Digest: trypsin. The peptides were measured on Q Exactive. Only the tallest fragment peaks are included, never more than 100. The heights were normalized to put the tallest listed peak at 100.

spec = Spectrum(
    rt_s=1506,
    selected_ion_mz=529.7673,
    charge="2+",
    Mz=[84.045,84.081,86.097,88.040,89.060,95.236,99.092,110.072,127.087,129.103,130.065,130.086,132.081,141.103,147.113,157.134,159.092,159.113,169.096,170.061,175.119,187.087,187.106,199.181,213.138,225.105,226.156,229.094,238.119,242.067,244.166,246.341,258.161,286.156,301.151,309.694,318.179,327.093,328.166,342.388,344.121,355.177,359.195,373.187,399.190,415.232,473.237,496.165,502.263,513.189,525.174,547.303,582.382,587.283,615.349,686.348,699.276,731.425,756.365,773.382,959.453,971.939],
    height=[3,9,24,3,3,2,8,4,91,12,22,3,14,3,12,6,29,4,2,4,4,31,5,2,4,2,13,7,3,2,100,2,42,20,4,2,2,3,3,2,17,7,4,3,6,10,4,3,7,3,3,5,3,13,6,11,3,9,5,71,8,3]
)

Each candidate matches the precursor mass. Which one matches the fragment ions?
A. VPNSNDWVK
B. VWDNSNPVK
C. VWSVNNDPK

The answer is C.

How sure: very strong, 99%
Peaks accounted for:
| m/z | ion |
|---|---|
| 147.113 | y1 |
| 244.166 | y2 |
| 359.195 | y3 |
| 473.237 | y4 |
| 587.283 | y5 |
| 686.348 | y6 |
| 773.382 | y7 |
| 959.453 | y8 |
| 286.156 | b2 |
| 373.187 | b3 |
| 129.103 | y1-H2O |
| 130.086 | y1-NH3 |
| 226.156 | y2-H2O |
| 355.177 | b3-H2O |
| 258.161 | a2 |
| 159.113 | SV-CO internal |
| 169.096 | SV-H2O internal |
| 187.106 | SV internal |
| 229.094 | NN internal |
| 301.151 | SVN internal |
| 344.121 | NND internal |
| 84.081 | K-NH3 immonium |
| 88.040 | D immonium |
| 159.092 | W immonium |